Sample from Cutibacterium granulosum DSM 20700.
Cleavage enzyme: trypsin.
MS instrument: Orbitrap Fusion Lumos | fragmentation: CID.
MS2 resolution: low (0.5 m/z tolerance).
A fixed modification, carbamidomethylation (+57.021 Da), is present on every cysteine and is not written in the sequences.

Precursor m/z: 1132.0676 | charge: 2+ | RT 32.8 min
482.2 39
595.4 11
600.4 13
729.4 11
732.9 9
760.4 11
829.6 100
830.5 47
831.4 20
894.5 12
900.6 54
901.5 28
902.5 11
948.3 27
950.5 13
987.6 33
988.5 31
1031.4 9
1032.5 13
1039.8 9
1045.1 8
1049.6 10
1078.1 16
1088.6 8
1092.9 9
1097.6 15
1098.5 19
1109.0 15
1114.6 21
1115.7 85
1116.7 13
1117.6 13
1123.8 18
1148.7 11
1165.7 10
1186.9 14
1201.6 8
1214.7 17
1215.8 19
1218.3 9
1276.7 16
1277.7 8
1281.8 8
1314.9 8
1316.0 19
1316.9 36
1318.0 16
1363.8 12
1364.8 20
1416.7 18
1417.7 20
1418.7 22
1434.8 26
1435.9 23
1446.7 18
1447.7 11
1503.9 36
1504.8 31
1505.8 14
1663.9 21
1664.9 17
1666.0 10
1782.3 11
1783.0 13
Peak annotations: 482.2 is y4, 595.4 is y5, 600.4 is b5, 760.4 is b6, 829.6 is y7, 830.5 is y7 M+1, 900.6 is y8, 901.5 is y8 M+1, 948.3 is b8, 987.6 is y9, 1032.5 is b9-NH3, 1045.1 is b19++, 1049.6 is b9, 1115.7 is y10, 1116.7 is y10 M+1, 1148.7 is b10, 1214.7 is y11, 1276.7 is b11, 1277.7 is b11 M+1, 1363.8 is b12, 1416.7 is b13-H2O, 1417.7 is b13-NH3, 1418.7 is b13-NH3 M+1, 1434.8 is b13, 1435.9 is b13 M+1, 1446.7 is y13, 1447.7 is y13 M+1, 1503.9 is y14, 1504.8 is y14 M+1, 1663.9 is y15, 1664.9 is y15 M+1
Top candidate: VSIYHCGMTVQSAPHLGHIR
Confidence in the match: firm
Modified residues: only the fixed ones; Calculated mass: 2262.1150 Da; Mass error: +2.5 ppm; Source protein: Cysteine--tRNA ligase (cysS, U1GFK1); Species: Cutibacterium granulosum; Order taken from the database: V1-H5, P14-H15, G17-I19